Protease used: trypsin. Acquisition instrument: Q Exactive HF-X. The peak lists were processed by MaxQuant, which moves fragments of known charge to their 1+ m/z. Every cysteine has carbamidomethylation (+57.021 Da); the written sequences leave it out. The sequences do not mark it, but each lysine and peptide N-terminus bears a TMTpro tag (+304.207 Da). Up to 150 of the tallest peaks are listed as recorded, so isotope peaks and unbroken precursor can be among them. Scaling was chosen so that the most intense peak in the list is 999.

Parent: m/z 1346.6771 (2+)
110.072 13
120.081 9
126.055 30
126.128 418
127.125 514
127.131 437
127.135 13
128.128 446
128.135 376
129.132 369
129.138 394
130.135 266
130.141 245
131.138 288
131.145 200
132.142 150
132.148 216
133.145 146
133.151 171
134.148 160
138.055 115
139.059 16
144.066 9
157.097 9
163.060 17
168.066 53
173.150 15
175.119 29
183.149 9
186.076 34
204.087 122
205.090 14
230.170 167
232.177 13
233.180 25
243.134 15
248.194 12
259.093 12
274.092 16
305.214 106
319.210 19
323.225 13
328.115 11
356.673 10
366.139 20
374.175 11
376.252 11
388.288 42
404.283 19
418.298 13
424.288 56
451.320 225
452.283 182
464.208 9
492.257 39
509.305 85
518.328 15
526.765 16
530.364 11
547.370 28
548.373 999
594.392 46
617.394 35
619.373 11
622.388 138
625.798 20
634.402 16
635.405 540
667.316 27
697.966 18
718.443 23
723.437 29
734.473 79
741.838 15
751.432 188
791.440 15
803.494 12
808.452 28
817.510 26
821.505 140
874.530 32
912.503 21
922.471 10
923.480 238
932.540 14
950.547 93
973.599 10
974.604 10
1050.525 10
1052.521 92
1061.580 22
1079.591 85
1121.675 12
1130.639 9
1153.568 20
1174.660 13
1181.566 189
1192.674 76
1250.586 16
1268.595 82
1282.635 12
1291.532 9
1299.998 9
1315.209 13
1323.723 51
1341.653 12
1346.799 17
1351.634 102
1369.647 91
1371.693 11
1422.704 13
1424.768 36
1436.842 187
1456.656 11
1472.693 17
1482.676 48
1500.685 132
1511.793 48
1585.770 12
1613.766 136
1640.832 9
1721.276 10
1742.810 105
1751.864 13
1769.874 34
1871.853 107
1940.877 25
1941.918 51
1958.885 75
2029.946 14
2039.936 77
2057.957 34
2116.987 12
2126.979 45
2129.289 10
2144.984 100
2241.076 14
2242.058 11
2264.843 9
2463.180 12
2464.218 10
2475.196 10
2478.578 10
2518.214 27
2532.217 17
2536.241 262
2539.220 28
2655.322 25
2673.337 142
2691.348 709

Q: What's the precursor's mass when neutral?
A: A neutral mass of 2691.340 Da follows from (m/z − 1.00728) × 2.

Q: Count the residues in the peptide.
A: It has 19 residues.

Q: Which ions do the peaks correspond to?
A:
120.081	imm F
126.128	reporter
127.125	reporter
127.131	reporter
127.135	reporter
128.128	reporter
128.135	reporter
129.132	reporter
129.138	reporter
130.135	reporter
130.141	reporter
131.138	reporter
131.145	reporter
132.142	reporter
132.148	reporter
133.145	reporter
133.151	reporter
134.148	reporter
243.134	internal LE
259.093	internal EE
305.214	tag ion
374.175	internal MLE
424.288	a_1
451.320	y_1
452.283	b_1
509.305	b_2
530.364	y_2-H2O
548.373	y_2
594.392	a_3
617.394	y_3-H2O
622.388	b_3
635.405	y_3
723.437	a_4
734.473	y_4
751.432	b_4
803.494	y_5-H2O
808.452	b_5
821.505	y_5
923.480	b_6
932.540	y_6-H2O
950.547	y_6
1052.521	b_7
1061.580	y_7-H2O
1079.591	y_7
1153.568	a_8
1174.660	y_8-H2O
1181.566	b_8
1192.674	y_8
1250.586	b_9-H2O
1268.595	b_9
1323.723	y_9
1341.653	a_10
1351.634	b_10-H2O
1369.647	b_10
1424.768	y_10
1472.693	a_11
1482.676	b_11-H2O
1500.685	b_11
1511.793	y_11
1585.770	a_12
1613.766	b_12
1640.832	y_12
1742.810	b_13
1751.864	y_13-H2O
1769.874	y_13
1871.853	b_14
1940.877	b_15-H2O
1941.918	y_15
1958.885	b_15
2029.946	a_16
2039.936	b_16-H2O
2057.957	b_16
2116.987	a_17
2126.979	b_17-H2O
2144.984	b_17
2241.076	y_18
2242.058	y_18+i

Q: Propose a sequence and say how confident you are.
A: FGLEGDEESTMLEESVSPK
Assignment confidence: 99%

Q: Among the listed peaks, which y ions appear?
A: y1, y2, y3, y4, y5, y6, y7, y8, y9, y10, y11, y12, y13, y15 and y18.

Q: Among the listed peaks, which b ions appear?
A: b1, b2, b3, b4, b5, b6, b7, b8, b9, b10, b11, b12, b13, b14, b15, b16 and b17.

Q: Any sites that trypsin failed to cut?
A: No site was missed.

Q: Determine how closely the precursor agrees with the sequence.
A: The error is -1.8 ppm, given a calculated m/z of 1346.6796.